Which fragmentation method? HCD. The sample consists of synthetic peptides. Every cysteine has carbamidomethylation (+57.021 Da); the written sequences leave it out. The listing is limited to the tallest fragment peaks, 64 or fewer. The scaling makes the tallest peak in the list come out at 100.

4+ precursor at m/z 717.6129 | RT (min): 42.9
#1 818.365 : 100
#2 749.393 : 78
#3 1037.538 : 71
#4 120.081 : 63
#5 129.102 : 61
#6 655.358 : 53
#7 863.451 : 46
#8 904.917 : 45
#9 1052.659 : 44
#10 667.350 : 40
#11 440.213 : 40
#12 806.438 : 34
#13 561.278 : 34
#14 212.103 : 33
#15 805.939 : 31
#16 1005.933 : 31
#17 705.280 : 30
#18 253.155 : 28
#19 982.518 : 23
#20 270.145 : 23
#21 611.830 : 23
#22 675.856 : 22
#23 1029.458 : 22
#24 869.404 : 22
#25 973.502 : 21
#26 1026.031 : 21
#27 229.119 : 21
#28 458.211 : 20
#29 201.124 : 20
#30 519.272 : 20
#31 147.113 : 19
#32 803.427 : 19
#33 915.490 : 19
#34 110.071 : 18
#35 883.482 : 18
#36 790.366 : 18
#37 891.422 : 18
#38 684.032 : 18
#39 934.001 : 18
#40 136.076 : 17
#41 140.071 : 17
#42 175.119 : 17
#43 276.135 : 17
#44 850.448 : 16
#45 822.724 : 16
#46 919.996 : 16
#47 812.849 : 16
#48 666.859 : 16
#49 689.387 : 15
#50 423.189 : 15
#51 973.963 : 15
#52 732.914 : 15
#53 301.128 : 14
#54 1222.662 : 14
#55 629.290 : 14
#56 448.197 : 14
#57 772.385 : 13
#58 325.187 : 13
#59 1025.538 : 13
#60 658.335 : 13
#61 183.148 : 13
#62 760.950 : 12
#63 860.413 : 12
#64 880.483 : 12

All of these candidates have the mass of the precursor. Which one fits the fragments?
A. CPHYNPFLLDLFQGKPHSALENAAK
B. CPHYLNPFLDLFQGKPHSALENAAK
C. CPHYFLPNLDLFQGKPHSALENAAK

(C)

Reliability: 99%
Fragment annotation:
ion	m/z
immonium H	110.07
immonium F	120.08
y1-H2O	129.10
immonium Y	136.08
y1	147.11
y2-NH3	201.12
int. PN	212.10
int. LD	229.12
int. FQ	276.14
int. HY	301.13
int. LPN	325.19
int. PNLD	440.21
int. HYF	448.20
b7(2+)	458.21
y10(2+)	519.27
int. HYFL	561.28
y12(2+)	611.83
b10(2+)	629.29
int. PHYFL	658.34
y13-H2O(2+)	666.86
y13-NH3(2+)	667.35
y13(2+)	675.86
y19(3+)	684.03
b5	705.28
y14(2+)	749.39
a6	790.37
y8	803.43
y15(2+)	805.94
y15(2+) M+1	806.44
b6	818.37
b22(3+)	860.41
y16(2+)	863.45
y17(2+)	920.00
y19(2+)	1025.54
y19(2+) M+1	1026.03
b8	1029.46
y10	1037.54
y12	1222.66